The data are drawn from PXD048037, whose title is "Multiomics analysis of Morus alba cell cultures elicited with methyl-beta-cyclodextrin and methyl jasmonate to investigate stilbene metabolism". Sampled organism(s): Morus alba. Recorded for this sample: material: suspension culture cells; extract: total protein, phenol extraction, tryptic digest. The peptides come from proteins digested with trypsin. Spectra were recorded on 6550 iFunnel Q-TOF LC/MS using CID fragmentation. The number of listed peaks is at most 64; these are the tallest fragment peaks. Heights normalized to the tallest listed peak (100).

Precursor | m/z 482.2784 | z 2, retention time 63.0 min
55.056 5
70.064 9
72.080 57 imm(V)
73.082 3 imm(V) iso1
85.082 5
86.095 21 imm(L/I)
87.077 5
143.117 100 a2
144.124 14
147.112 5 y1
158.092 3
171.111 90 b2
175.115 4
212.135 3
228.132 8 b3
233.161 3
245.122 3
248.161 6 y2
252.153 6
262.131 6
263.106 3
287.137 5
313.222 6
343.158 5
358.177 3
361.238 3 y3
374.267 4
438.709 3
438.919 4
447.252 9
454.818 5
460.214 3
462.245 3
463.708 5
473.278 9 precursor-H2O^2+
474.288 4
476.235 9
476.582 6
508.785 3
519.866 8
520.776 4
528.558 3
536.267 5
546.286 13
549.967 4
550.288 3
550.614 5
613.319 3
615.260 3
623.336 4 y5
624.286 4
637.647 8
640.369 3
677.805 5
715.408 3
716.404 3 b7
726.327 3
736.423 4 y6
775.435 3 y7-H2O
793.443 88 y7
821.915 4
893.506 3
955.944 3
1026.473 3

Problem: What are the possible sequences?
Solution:
  AVGLDFLTK | secure

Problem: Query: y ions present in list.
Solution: y1, y2, y3, y5, y6 and y7.

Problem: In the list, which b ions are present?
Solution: b2, b3 and b7.